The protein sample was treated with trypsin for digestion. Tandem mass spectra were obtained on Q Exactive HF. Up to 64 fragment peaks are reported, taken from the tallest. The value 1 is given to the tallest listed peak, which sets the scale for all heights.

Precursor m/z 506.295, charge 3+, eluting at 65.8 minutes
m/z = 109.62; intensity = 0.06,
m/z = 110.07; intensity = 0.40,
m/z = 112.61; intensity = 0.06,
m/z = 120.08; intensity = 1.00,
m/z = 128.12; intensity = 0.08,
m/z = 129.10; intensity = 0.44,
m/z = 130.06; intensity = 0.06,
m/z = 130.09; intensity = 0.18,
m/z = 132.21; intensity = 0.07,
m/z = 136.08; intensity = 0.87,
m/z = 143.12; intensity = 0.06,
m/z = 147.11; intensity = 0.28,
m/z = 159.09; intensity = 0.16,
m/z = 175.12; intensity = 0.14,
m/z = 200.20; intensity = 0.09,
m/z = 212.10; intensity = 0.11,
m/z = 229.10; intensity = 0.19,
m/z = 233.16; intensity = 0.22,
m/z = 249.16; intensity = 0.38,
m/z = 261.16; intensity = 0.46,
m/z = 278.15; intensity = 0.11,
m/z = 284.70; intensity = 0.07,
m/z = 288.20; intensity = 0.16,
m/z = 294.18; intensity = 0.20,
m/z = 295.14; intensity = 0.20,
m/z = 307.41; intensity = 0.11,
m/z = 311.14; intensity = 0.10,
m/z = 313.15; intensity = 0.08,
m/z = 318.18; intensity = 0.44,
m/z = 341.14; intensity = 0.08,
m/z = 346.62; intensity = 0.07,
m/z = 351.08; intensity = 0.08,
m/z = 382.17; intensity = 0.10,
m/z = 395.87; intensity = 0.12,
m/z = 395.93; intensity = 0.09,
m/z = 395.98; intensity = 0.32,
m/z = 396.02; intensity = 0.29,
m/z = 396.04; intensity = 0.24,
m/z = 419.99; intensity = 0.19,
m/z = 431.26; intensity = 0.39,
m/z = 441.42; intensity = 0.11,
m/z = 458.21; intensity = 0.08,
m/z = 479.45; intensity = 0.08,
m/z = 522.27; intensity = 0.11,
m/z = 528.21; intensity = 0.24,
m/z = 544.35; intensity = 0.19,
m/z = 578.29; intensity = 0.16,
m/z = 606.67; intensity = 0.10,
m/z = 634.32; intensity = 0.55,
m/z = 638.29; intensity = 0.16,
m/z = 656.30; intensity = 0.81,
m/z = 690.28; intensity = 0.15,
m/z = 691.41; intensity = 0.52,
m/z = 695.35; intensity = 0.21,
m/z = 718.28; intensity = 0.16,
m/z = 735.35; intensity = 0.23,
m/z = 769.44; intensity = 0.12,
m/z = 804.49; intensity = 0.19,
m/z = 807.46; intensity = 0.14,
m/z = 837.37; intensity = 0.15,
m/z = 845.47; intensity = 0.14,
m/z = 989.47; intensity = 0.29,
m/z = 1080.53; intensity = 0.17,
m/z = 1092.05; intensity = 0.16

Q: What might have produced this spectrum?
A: LTSPNTVIFLIGNK
Estimated confidence: 0.99

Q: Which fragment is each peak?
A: immonium F at 120.08, y6 at 691.41, y2 at 261.16, y1-H2O at 129.10, y3 at 318.18, y4 at 431.26, y1 at 147.11, internal PNT-H2O at 295.14, y5 at 544.35, y7 at 804.49, y1-NH3 at 130.09, internal PNT at 313.15

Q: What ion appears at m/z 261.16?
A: Ion: y2. m/z: 261.16. Corresponds to the last 2 residues (NK), charge 1+.